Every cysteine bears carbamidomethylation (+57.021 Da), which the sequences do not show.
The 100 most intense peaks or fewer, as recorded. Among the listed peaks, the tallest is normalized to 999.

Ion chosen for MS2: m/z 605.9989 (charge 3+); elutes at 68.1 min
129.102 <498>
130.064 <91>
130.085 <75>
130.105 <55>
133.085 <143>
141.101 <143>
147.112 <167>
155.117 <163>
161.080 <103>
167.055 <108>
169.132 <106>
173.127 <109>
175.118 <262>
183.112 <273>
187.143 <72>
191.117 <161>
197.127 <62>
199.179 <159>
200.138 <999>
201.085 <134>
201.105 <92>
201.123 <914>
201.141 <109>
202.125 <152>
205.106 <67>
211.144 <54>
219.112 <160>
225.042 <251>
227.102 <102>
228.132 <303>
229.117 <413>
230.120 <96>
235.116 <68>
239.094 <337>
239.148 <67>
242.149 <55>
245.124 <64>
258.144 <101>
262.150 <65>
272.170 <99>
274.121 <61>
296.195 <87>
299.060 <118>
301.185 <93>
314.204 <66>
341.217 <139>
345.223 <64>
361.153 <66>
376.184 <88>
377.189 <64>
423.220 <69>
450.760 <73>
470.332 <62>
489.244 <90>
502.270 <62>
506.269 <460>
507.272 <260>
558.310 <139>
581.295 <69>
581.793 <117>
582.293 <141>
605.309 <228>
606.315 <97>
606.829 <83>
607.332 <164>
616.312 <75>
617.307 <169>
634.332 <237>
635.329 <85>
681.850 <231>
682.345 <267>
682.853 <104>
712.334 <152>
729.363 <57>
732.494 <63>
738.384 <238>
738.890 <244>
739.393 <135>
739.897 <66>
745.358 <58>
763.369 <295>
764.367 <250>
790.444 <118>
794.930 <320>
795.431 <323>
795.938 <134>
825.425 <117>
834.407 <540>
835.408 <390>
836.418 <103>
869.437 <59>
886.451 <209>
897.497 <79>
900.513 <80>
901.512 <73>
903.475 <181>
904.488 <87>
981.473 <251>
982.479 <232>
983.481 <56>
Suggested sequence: NIILSICVPTYNRPR (confident, 99%)
Theoretical neutral mass: 1814.9825 Da
Protein: Glycosyltransferase 2-like domain-containing protein (NITMOv2_3499, A0A0K2GG19)
Taxon: Nitrospira moscoviensis
Matched peaks:
  200.138 a2
  795.431 y13++ isotope
  794.930 y13++
  228.132 b2
  175.118 y1
  738.890 y12++ isotope
  738.384 y12++
  681.850 y11++
  886.451 y7-NH3
  903.475 y7
  582.293 y9++ isotope
  341.217 b3
  739.393 y12++ 2nd isotope
  795.938 y13++ 2nd isotope
  581.793 y9++
  272.170 y2
  296.195 int(ILS-H2O)
  314.204 int(ILS)
  739.897 y12++ 3rd isotope
  361.153 int(SIC)
  729.363 int(PTYNRP)
Probably mixed in: DLFAEQPFSR, charge 2, m/z 605.30; its peaks: b2 229.117, y2 262.150, b3 376.184, y4 506.269, y5 634.332, y6 763.369, y7 834.407, y8 981.473

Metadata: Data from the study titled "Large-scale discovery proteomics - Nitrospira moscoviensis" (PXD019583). The sample was taken from Nitrospira moscoviensis. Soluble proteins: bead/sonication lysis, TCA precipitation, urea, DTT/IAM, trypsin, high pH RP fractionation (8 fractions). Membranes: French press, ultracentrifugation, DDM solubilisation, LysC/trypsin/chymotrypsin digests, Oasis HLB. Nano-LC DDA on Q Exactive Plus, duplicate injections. Sample conditions: run type: fraction series; strain: M-1; genome: NZ_CP011801.1; material: cells; medium: NOB mineral salts medium with nitrite; setting: membrane bioreactor, steady state; extract: soluble protein fraction, high pH reversed-phase fractionated; fraction: high pH fraction 8. The digesting enzyme was trypsin.